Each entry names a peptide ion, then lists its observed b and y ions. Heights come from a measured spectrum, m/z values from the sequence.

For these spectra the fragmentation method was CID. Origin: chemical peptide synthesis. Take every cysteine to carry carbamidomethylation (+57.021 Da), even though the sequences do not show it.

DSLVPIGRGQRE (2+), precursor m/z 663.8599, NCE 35
203.066 1 b2
304.162 1 y2
316.150 3 b3
351.686 1 y6++
408.228 1 y7++
415.219 1 b4
432.220 1 y3
448.253 5 b9++
456.754 7 y8++
489.242 3 y4
506.288 2 y9++
512.271 1 b5
512.283 1 b10++
562.830 1 y10++
590.333 4 b11++
606.346 100 y11++
625.356 1 b6
645.343 1 y5
682.377 1 b7
702.364 1 y6
815.448 1 y7
838.478 1 b8
895.500 20 b9
912.501 4 y8
1011.569 1 y9
1023.558 1 b10
1124.653 1 y10
1179.659 1 b11
1211.686 1 y11

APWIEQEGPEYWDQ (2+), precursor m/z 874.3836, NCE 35
262.103 15 y2
355.176 12 b3
448.183 29 y3
468.261 33 b4
597.303 44 b5
611.246 47 y4
725.362 43 b6
837.341 46 y6
854.404 63 b7
894.363 45 y7
911.426 38 b8
1008.479 2 b9
1023.405 31 y8
1137.521 85 b10
1151.464 41 y9
1280.507 35 y10
1300.584 100 b11
1393.591 3 y11
1486.664 79 b12
1601.691 42 b13

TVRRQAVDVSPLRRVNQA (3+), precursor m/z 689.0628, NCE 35
201.123 1 b2
218.114 1 y2
257.166 1 b4++
294.167 1 y5++
321.196 1 b5++
332.156 1 y3
357.224 4 b3
372.217 1 y6++
406.248 1 b7++
431.225 1 y4
463.762 27 b8++
477.286 3 y8++
513.296 5 b9++
513.326 5 b4
520.802 2 y9++
556.812 2 b10++
570.336 100 y10++
587.326 4 y5
605.339 2 b11++
627.849 4 y11++
641.384 3 b5
661.881 6 b12++
677.383 71 y12++
712.421 2 b6
712.902 2 y13++
743.427 1 y6
776.931 6 y14++
811.490 3 b7
817.982 2 b14++
854.982 7 y15++
856.511 1 y7
867.516 2 b15++
924.537 2 b16++
926.517 24 b8
953.564 2 y8
982.567 1 y17++
988.567 2 b17++
1025.585 1 b9
1040.596 1 y9
1112.617 1 b10
1139.664 4 y10
1209.670 1 b11
1254.691 1 y11
1322.754 1 b12
1353.760 1 y12
1552.855 1 y14
1708.957 1 y15

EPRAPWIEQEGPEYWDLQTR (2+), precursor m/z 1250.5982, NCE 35
383.204 1 b3
404.225 1 y3
517.309 10 y4
632.336 1 y5
737.373 1 b6
760.362 1 b13++
818.416 1 y6
850.457 2 b7
975.455 1 y15++
979.500 2 b8
981.479 4 y7
992.447 1 b16++
1059.500 1 y17++
1107.558 2 b9
1110.521 1 y8
1113.019 1 b18++
1137.551 6 y18++
1163.542 1 b19++
1186.077 100 y19++
1207.574 1 y9
1236.601 2 b10
1264.596 6 y10
1293.622 1 b11
1390.675 1 b12
1393.638 1 y11
1519.718 1 b13
1521.697 3 y12
1650.740 1 y13
1763.823 1 y14
1868.860 1 b15
1983.887 3 b16

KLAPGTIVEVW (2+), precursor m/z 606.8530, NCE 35
205.097 30 y1
234.152 1 b5++
242.186 2 b2
284.676 1 b6++
304.166 17 y2
313.223 40 b3
341.218 1 b7++
390.753 1 b8++
410.276 1 b4
433.208 6 y3
467.298 1 b5
504.808 38 b10++
532.277 12 y4
568.345 9 b6
645.361 5 y5
681.429 20 b7
746.408 1 y6
780.498 20 b8
803.430 1 y7
900.483 72 y8
909.540 31 b9
971.520 4 y9
1008.609 100 b10
1084.604 1 y10

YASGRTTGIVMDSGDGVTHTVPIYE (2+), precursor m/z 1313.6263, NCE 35
424.208 1 y3
521.261 19 y4
535.262 1 b5
620.329 8 y5
636.310 1 b6
644.314 1 y12++
698.830 1 b14++
721.377 1 y6
737.358 4 b7
756.343 1 b15++
794.379 3 b8
834.388 1 b17++
858.436 3 y7
860.398 3 y16++
907.463 8 b9
916.940 1 y17++
945.451 1 y18++
953.442 2 b19++
959.483 2 y8
1003.965 14 b20++
1006.532 10 b10
1046.499 4 y20++
1053.500 100 b21++
1115.573 2 y10
1124.549 2 y21++
1153.060 2 y22++
1158.568 17 b23++
1196.576 3 y23++
1230.600 11 y11
1240.100 42 b24++
1339.631 9 b13
1489.681 1 y14
1620.721 2 y15
1667.769 4 b17
1719.789 1 y16
1768.817 1 b18
1889.895 1 y18
1905.876 4 b19
1990.943 1 y19

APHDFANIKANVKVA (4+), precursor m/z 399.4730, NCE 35
159.113 1 y3++
169.097 2 b2
189.123 5 y2
211.095 14 b4++
243.825 2 y7+++
284.629 15 b5++
301.187 3 y6++
306.156 49 b3
317.218 8 y3
319.534 6 y9+++
320.148 21 b6++
332.175 9 b9+++
343.213 14 y10+++
355.854 16 b10+++
365.235 18 y7++
377.169 63 b7++
392.236 10 y11+++
393.868 3 b11+++
416.287 4 y4
421.183 5 b4
421.777 38 y8++
430.579 2 y12+++
469.589 7 b13+++
476.265 16 y13+++
478.798 100 y9++
497.759 15 b9++
508.616 1 y14+++
514.317 29 y10++
530.330 2 y5
533.277 6 b10++
568.251 27 b5
587.851 10 y11++
590.299 2 b11++
601.367 9 y6
639.289 8 b6
645.364 3 y12++
713.894 1 y13++
729.462 3 y7
753.331 2 b7
753.415 2 b14++
866.416 1 b8

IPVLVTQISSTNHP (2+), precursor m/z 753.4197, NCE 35
211.144 1 b2
253.130 2 y2
310.213 27 b3
367.172 3 y3
378.188 1 y7++
423.297 14 b4
442.217 2 y8++
468.220 6 y4
522.365 26 b5
542.275 1 y10++
555.252 37 y5
598.817 2 y11++
623.413 11 b6
642.284 56 y6
648.351 3 y12++
695.888 94 b13++
696.878 45 y13++
751.471 1 b7
755.368 1 y7
864.555 24 b8
883.427 20 y8
951.587 11 b9
984.474 100 y9
1038.619 2 b10
1083.543 45 y10
1139.667 1 b11
1196.627 28 y11
1253.710 6 b12
1295.695 11 y12
1390.769 3 b13
1392.748 2 y13

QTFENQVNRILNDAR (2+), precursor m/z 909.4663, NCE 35
361.183 2 y3
377.182 1 b3
429.251 1 y7++
475.226 2 y4
486.273 1 y8++
506.225 1 b4
559.273 1 b9++
588.310 7 y5
599.836 3 y10++
620.267 1 b5
656.858 49 y11++
701.394 9 y6
721.379 2 y12++
729.378 1 b12++
748.326 1 b6
786.892 2 b13++
794.913 4 y13++
822.410 4 b14++
845.437 10 y14++
847.394 7 b7
857.495 2 y7
971.538 1 y8
1070.607 1 y9
1117.538 3 b9
1198.665 2 y10
1230.623 3 b10
1312.708 2 y11
1343.707 5 b11
1441.751 3 y12
1457.750 2 b12
1572.776 100 b13
1643.814 6 b14
1689.867 1 y14

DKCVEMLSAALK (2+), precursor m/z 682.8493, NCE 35
244.129 11 b2
260.197 9 y2
331.234 4 y3
367.217 1 y7++
382.159 1 b6++
402.271 7 y4
404.160 20 b3
431.739 1 y8++
438.701 1 b7++
481.273 1 y9++
482.217 1 b8++
489.303 23 y5
503.228 19 b4
517.736 1 b9++
553.254 3 b10++
561.288 5 y10++
602.387 17 y6
609.797 1 b11++
625.336 58 y11++
632.271 12 b5
733.428 34 y7
763.311 6 b6
862.470 79 y8
876.395 15 b7
961.539 73 y9
963.427 9 b8
1034.464 5 b9
1105.502 16 b10
1121.569 100 y10
1218.586 13 b11
1249.664 1 y11

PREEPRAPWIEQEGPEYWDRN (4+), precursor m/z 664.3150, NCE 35
254.161 1 b2
289.162 4 y2
295.638 2 y4++
305.153 1 b5++
373.861 1 b9+++
377.169 8 y5++
383.204 1 b3
404.189 17 y3
411.556 1 b10+++
418.722 1 b7++
441.691 1 y6++
454.570 7 b11+++
467.249 1 b8++
497.256 7 b12+++
512.246 2 b4
518.728 21 y8++
540.271 29 b13+++
583.249 7 y9++
590.268 44 y4
591.629 16 b15+++
609.299 1 b5
616.830 17 b10++
647.278 3 y10++
681.352 28 b11++
682.654 9 y16+++
688.997 46 b17+++
711.800 2 y11++
715.005 3 y17+++
745.381 31 b12++
751.024 22 b18+++
753.331 24 y5
758.019 1 y18+++
765.400 1 b6
768.342 1 y12++
801.033 2 y19+++
809.902 29 b13++
836.437 2 b7
838.413 100 b14++
841.400 81 b20+++
853.067 1 y20+++
861.381 1 y13++
882.374 4 y6
886.939 1 b15++
909.908 1 y14++
933.490 1 b8
945.426 1 y15++
951.461 43 b16++
979.427 16 y7
1032.992 16 b17++
1036.448 11 y8
1165.491 2 y9
1183.545 1 b19++
1293.549 1 y10
1422.592 1 y11

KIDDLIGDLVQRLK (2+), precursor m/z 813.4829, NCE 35
242.186 1 b2
260.197 1 y2
357.213 16 b3
378.219 1 b7++
416.298 10 y3
436.272 1 y7++
464.782 1 y8++
472.240 26 b4
492.274 1 b9++
521.324 2 y9++
544.357 16 y4
577.866 5 y10++
585.324 13 b5
605.838 2 b11++
635.380 13 y11++
643.425 16 y5
683.888 31 b12++
692.893 31 y12++
698.408 31 b6
740.430 51 b13++
749.435 100 y13++
755.430 7 b7
756.509 98 y6
870.457 56 b8
871.536 29 y7
928.557 98 y8
983.541 8 b9
1041.641 45 y9
1082.609 13 b10
1154.726 55 y10
1210.668 6 b11
1269.753 28 y11
1366.769 6 b12
1384.779 12 y12
1479.853 4 b13
1497.864 4 y13